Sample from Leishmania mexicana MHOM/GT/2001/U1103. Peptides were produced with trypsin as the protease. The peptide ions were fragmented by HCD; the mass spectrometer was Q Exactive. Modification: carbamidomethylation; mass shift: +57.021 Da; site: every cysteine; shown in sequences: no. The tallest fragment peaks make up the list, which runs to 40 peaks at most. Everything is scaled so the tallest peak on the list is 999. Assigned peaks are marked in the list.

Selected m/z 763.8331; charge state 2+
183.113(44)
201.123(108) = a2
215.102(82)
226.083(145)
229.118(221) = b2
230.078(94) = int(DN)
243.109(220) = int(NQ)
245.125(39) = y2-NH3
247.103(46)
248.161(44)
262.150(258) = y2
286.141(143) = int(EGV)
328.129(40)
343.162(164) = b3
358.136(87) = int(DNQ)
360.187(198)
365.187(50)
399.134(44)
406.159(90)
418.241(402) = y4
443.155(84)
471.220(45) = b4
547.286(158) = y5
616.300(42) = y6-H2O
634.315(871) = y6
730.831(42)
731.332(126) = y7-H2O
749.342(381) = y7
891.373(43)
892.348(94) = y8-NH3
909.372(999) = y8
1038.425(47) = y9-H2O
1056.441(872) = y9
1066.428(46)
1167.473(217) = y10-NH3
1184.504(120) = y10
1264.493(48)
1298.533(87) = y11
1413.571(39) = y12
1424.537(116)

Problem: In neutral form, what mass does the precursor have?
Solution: The calculation (m/z − 1.00728) × 2 returns 1525.652 Da.

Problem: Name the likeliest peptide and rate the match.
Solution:
  LDNQFCDSEGVSR (confidence 99%)

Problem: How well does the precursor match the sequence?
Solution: We calculate m/z 763.8306, so the error is +3.2 ppm.

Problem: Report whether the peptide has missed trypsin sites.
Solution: Zero missed sites.

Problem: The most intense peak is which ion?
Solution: Identity of m/z 909.372: y8 - the last 8 residues (CDSEGVSR), charge 1+.

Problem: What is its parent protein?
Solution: Paraflagellar rod component (LMXM_32_0610, E9B3P3), residues 64 to 76.